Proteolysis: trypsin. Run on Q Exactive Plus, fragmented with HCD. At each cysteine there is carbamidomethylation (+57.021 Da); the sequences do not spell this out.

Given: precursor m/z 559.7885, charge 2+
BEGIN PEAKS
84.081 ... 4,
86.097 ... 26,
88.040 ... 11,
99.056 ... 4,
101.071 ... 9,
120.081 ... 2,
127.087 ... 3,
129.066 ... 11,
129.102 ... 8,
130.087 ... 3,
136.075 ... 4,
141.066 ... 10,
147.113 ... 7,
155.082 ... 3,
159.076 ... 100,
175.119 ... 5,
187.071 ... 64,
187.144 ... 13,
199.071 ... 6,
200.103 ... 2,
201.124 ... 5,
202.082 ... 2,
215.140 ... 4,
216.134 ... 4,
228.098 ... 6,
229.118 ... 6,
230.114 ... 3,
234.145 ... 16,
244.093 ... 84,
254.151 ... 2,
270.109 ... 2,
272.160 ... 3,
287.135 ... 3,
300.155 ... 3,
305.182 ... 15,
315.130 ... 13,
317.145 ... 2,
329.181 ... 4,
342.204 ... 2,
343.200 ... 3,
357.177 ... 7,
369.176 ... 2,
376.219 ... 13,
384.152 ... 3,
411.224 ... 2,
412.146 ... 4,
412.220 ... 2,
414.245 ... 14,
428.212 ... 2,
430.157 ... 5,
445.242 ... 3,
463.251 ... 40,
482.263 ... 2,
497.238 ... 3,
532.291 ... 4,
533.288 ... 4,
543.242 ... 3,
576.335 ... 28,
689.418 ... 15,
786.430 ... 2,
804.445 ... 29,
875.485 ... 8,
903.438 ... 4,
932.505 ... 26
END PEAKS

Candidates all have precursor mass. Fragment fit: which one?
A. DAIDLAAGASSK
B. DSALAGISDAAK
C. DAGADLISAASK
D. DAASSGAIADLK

(C)
Matches among the b and y ions: 5 for A, 1 for B, 15 for C and 3 for D.

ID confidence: high
Matched peaks: 84.081 is imm(K-NH3) | 86.097 is imm(L/I) | 88.040 is a1 | 101.071 is AG-CO internal | 129.066 is AG internal | 129.102 is y1-H2O | 130.087 is y1-NH3 | 147.113 is y1 | 159.076 is a2 | 187.071 is b2 | 200.103 is AGA internal | 201.124 is IS internal | 216.134 is y2-H2O | 229.118 is DL internal | 230.114 is SAA internal | 234.145 is y2 | 244.093 is b3 | 254.151 is ISA-H2O internal | 272.160 is ISA internal | 287.135 is a4 | 300.155 is ADL internal | 305.182 is y3 | 315.130 is b4 | 317.145 is SAAS internal | 342.204 is DLI internal | 343.200 is ISAA internal | 357.177 is GADL internal | 376.219 is y4 | 412.146 is b5-H2O | 430.157 is b5 | 445.242 is y5-H2O | 463.251 is y5 | 543.242 is b6 | 576.335 is y6 | 689.418 is y7 | 786.430 is y8-H2O | 804.445 is y8 | 875.485 is y9 | 932.505 is y10